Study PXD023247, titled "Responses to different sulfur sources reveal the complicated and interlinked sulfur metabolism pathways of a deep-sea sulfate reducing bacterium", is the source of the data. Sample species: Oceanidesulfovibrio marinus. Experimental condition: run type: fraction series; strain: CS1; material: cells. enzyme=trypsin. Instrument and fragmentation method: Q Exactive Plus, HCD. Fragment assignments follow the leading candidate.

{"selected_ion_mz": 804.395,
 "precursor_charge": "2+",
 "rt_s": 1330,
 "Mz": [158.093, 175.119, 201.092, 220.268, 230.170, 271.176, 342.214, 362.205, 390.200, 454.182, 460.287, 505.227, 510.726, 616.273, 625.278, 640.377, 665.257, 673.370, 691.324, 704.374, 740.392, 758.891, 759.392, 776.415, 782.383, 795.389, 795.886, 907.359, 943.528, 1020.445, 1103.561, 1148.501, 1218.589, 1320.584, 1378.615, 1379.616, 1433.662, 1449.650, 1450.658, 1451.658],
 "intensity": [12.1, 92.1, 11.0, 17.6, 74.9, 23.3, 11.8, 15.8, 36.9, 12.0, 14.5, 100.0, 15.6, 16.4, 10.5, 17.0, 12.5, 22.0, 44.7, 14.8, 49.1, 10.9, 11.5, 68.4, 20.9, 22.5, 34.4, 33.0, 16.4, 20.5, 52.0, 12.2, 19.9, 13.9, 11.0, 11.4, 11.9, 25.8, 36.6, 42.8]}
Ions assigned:
175.119,y1 +R
460.287,y4 +TAL
943.528,y9
1103.561,y10 +C[Carbamidomethyl]
1218.589,y11 +D
390.200,b1 +[TMT6plex]-C[Carbamidomethyl]
505.227,b2 +D
665.257,b3 +C[Carbamidomethyl]
907.359,b6 +GGQ
1020.445,b7 +L
1148.501,b8 +Q
1320.584,b10 +TA
1433.662,b11 +L
158.093,y1-17
271.176,y2-17
342.214,y3-17
362.205,a1
795.389,parent-18^2
795.886,parent-17^2
230.170,intact tag
Suggested sequence: [TMT6plex]-C[Carbamidomethyl]DC[Carbamidomethyl]GGQLQTALR (99%)
Calculated monoisotopic mass: 1606.7759 Da
Intensity explained: 57%
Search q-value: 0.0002
Protein's organism: Oceanidesulfovibrio marinus
Observed mass: 1606.775 Da
Order not fixed by the main ion series: G4-Q6, T9-A10